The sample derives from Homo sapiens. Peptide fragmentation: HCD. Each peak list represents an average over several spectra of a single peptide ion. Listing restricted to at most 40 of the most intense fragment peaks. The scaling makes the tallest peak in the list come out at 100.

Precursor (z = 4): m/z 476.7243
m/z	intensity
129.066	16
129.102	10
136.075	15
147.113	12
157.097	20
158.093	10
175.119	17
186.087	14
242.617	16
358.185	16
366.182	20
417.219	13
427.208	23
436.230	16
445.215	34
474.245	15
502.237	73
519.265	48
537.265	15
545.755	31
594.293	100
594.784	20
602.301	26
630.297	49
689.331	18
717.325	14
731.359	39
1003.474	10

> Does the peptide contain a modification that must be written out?
None.

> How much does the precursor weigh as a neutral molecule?
The expression (m/z − 1.00728) × 4 evaluates to 1902.868 Da.

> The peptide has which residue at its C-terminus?
Arginine (R).

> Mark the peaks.
y1 (175.119), y4 (436.230), y7 (731.359), y7(2+) (366.182), y10 (1003.474), y11(2+) (545.755), b4 (358.185), b5 (445.215), b6 (502.237), b7 (630.297), b8 (717.325), y1-NH3 (158.093), y5-H2O (519.265), b5-H2O (427.208), b6-H2O(2+) (242.617), a5 (417.219), a6 (474.245), a7 (602.301), a8 (689.331), int. GQ (186.087)

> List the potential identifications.
RGSGSGQSPSSGQHGTGFGR [very strong]